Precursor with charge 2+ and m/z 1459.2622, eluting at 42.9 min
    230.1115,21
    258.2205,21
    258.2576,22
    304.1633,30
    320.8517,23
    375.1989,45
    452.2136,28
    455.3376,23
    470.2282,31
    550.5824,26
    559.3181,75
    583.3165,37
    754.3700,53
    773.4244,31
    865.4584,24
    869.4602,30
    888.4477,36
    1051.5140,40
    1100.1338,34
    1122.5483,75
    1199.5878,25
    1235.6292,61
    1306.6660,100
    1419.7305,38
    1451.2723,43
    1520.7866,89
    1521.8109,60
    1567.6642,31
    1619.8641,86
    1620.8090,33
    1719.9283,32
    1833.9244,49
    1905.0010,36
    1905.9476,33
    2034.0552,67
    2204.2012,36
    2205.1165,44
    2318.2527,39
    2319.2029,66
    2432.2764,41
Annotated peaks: y2 +ER = 304.1633; y3 +A = 375.1989; y5 +AI = 559.3181; y7 +VD = 773.4244; y8 +D = 888.4477; y9 +Y = 1051.5140; y10 +A = 1122.5483; y11 +L = 1235.6292; y12 +A = 1306.6660; y13 +L = 1419.7305; y14 +T = 1520.7866; y15 +V = 1619.8641; y17 +DV = 1833.9244; y18 +A = 1905.0010; y19 +E = 2034.0552; b12 = 1199.5878; b5-NH3 = 470.2282; b6-NH3 = 583.3165; b8-NH3 = 754.3700
Putative peptide: QATSVINGIEADVVTLALAYDVDAIAER
Estimated confidence: 99%
Not ruled out: none close
Modified residues: none
Elemental formula: C127H209N33O45
Precursor mass error: +0.6 ppm
Cleavages seen: 16 of 27
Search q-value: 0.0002
From protein: Sulfate-binding protein (sbp, P0AG78)
Residues: 67-94
Measured neutral mass: 2916.510 Da

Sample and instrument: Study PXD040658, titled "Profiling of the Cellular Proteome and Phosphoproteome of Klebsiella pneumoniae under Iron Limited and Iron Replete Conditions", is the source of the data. Sample origin: Escherichia coli. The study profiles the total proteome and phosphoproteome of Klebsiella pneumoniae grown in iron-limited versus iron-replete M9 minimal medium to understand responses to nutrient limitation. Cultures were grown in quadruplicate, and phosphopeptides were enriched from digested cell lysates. The sample: strain: ATCC 700721; material: cells; treatment: iron replete (10 µM FeSO4); medium: M9 minimal medium; extract: phosphopeptide enrichment (TiO2). The peptides result from digestion with trypsin. Acquisition: HCD on Orbitrap Exploris 240.